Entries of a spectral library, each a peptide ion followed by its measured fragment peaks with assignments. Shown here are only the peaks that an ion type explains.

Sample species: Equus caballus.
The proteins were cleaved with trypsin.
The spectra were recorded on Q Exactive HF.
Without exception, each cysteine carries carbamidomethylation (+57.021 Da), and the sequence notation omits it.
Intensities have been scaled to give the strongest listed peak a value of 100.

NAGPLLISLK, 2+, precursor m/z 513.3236
1. 130.087 , 40 [y1-NH3+]
2. 147.113 , 49 [y1+]
3. 158.093 , 100 [a2+]
4. 169.061 , 39 [b2-NH3+]
5. 186.088 , 71 [b2+]
6. 260.198 , 18 [y2+]
7. 268.166 , 25 [internal GPL]
8. 296.198 , 7 [internal LIS-H2O]
9. 314.209 , 8 [internal LIS]
10. 324.229 , 25 [internal PLL]
11. 347.229 , 51 [y3+]
12. 381.251 , 14 [internal GPLL]
13. 460.313 , 29 [y4+]
14. 573.398 , 45 [y5+]
15. 686.482 , 19 [y6+]
16. 783.541 , 15 [y7+]
17. 840.554 , 32 [y8+]
Conf.: 99%

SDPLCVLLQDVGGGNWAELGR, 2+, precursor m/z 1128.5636
1. 175.119 , 68 [y1+]
2. 183.149 , 31 [internal PL-CO]
3. 211.145 , 31 [internal PL]
4. 232.141 , 18 [y2+]
5. 260.107 , 30 [internal CV]
6. 329.145 , 15 [internal DVGG]
7. 345.225 , 23 [y3+]
8. 371.176 , 73 [internal PLC]
9. 395.196 , 18 [b4-H2O+]
10. 413.204 , 16 [b4+]
11. 470.245 , 38 [internal PLCV]
12. 573.233 , 16 [b5+]
13. 583.326 , 24 [internal PLCVL]
14. 767.378 , 17 [b7-H2O+]
15. 959.465 , 23 [y9+]
16. 1016.492 , 92 [y10+]
17. 1115.555 , 100 [y11+]
18. 1230.585 , 32 [y12+]
19. 1341.617 , 18 [y13-NH3+]
20. 1358.645 , 63 [y13+]
21. 1471.724 , 34 [y14+]
22. 1584.814 , 78 [y15+]
Conf.: 99%

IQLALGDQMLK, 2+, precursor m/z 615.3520
1. 130.087 , 15 [y1-NH3+]
2. 143.118 , 5 [internal LG-CO]
3. 147.113 , 22 [y1+]
4. 157.134 , 11 [internal LA-CO]
5. 171.113 , 5 [internal LG]
6. 185.129 , 9 [internal LA]
7. 214.155 , 17 [a2+]
8. 225.124 , 26 [b2-NH3+]
9. 242.150 , 100 [b2+]
10. 244.093 , 12 [internal DQ]
11. 260.198 , 5 [y2+]
12. 286.140 , 5 [internal LGD]
13. 298.213 , 3 [internal LAL]
14. 301.115 , 12 [internal GDQ]
15. 313.188 , 9 [internal QLA]
16. 355.235 , 16 [b3+]
17. 391.238 , 13 [y3+]
18. 409.246 , 3 [b4-NH3+]
19. 414.198 , 4 [internal LGDQ]
20. 432.156 , 4 [internal GDQM]
21. 501.286 , 4 [y4-H2O+]
22. 502.270 , 18 [y4-NH3+]
23. 519.297 , 16 [y4+]
24. 634.323 , 4 [y5+]
25. 691.346 , 38 [y6+]
26. 804.428 , 30 [y7+]
27. 875.466 , 32 [y8+]
28. 988.551 , 35 [y9+]
29. 1099.581 , 4 [y10-NH3+]
Conf.: 99%